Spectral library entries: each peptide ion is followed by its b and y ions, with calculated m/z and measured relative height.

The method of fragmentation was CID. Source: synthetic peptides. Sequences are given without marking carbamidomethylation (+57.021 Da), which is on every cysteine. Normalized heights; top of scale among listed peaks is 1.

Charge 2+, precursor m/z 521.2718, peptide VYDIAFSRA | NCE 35
476.748/1.00 b8++
551.294/0.39 y5+
480.257/0.37 y4+
779.405/0.37 y7+
562.287/0.24 b5+
491.250/0.21 b4+
378.166/0.19 b3+
333.188/0.14 y3+
263.139/0.13 b2+
664.378/0.12 y6+
709.356/0.09 b6+
246.156/0.04 y2+
796.388/0.03 b7+
942.468/0.03 y8+
471.738/0.02 y8++
952.489/0.01 b8+

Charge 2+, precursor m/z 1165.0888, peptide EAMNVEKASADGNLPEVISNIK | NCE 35
1183.668/1.00 y11+
899.520/0.74 y8+
1146.510/0.74 b11+
1456.764/0.47 y14+
1527.801/0.47 y15+
1100.568/0.28 y21++
1298.695/0.27 y12+
1430.658/0.27 b14+
1092.036/0.22 b21++
1012.604/0.21 y9+
1655.896/0.18 y16+
1369.732/0.17 y13+
802.376/0.16 b7+
873.413/0.16 b8+
1656.753/0.16 b16+
1868.906/0.16 b18+
574.356/0.15 y5+
1755.822/0.15 b17+
461.272/0.14 y4+
942.507/0.14 y18++
999.529/0.13 y19++
1784.939/0.11 y17+
673.424/0.10 y6+
960.445/0.10 b9+
892.973/0.09 y17++
1065.049/0.09 y20++
1317.574/0.09 b13+
674.281/0.08 b6+
1031.483/0.08 b10+
602.269/0.07 b12++
828.880/0.07 b16++
1126.647/0.07 y10+
545.239/0.05 b5+
878.415/0.05 b17++
978.473/0.04 b19++
1203.531/0.04 b12+
685.370/0.03 y13++
1035.494/0.03 b20++
1955.938/0.03 b19+
446.170/0.02 b4+
649.851/0.02 y12++
715.833/0.02 b14++
728.886/0.02 y14++
1884.007/0.02 y18+
592.338/0.01 y11++

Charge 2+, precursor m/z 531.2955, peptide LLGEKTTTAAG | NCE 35
493.779/1.00 b10++
835.416/0.85 y9+
915.515/0.34 b9+
227.175/0.20 b2+
458.261/0.18 b9++
413.239/0.11 b4+
649.352/0.08 y7+
844.477/0.07 b8+
474.753/0.06 y10++
743.430/0.05 b7+
521.257/0.03 y6+
541.334/0.03 b5+
642.382/0.03 b6+
218.114/0.02 y3+
319.161/0.02 y4+
418.211/0.02 y9++
420.209/0.02 y5+
778.394/0.02 y8+
948.500/0.02 y10+
284.197/0.01 b3+

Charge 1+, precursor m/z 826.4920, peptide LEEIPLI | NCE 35
342.239/1.00 y3+
695.397/0.27 b6+
485.261/0.23 b4+
372.177/0.13 b3+
582.313/0.09 b5+
455.323/0.06 y4+
584.365/0.06 y5+
713.408/0.06 y6+
243.134/0.05 b2+
245.186/0.03 y2+

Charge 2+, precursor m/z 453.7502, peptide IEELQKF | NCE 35
664.366/1.00 y5+
243.134/0.51 b2+
741.414/0.25 b6+
166.086/0.18 y1+
372.177/0.18 b3+
535.324/0.18 y4+
613.319/0.18 b5+
793.409/0.17 y6+
422.240/0.13 y3+
294.181/0.12 y2+
371.211/0.08 b6++
485.261/0.07 b4+